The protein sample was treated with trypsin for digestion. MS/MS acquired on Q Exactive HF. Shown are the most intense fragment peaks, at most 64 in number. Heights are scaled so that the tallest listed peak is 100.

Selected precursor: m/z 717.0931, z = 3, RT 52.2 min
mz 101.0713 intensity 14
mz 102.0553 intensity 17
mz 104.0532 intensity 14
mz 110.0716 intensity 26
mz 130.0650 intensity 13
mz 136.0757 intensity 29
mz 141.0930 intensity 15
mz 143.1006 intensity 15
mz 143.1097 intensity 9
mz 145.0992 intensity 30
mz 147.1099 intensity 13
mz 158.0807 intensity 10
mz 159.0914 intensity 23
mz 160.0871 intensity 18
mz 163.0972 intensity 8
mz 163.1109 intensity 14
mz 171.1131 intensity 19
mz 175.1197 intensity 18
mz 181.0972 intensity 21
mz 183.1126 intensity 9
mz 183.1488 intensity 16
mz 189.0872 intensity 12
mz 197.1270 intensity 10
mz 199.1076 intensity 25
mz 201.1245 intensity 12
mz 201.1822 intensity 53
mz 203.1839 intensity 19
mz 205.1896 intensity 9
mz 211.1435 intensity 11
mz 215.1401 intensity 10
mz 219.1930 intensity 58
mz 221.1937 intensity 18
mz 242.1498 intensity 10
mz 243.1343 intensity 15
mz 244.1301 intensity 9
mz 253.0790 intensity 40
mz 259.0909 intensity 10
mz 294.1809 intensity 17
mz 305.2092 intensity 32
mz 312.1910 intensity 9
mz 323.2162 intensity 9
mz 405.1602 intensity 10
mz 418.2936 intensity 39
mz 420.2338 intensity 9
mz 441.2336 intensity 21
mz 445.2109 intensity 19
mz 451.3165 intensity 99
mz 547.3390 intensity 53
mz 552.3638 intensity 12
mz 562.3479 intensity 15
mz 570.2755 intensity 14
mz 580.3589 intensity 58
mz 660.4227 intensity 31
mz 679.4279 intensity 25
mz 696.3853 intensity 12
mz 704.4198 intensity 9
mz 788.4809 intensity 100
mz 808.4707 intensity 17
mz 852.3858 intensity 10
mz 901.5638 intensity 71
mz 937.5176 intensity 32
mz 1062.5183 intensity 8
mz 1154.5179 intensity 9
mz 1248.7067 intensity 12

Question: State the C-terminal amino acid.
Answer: Lysine, written K.

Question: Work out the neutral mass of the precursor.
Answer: Mass (neutral) 2148.257 Da, computed as (m/z − 1.00728) × 3.

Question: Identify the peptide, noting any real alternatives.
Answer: (+304.21)-IEIQIPTIEEVEK(+304.21), very strong

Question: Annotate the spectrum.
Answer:
101.07,immonium Q
102.06,immonium E
294.18,internal-IPT-H2O
312.19,internal-IPT
418.29,b_1
441.23,internal-PTIE
451.32,y_1
547.34,b_2
562.35,y_2-H2O
570.28,internal-PTIEE
580.36,y_2
660.42,b_3
679.43,y_3
788.48,b_4
808.47,y_4
901.56,b_5
937.52,y_5
1248.71,y_8

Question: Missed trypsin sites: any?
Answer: It has none.

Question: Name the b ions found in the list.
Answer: b1, b2, b3, b4 and b5.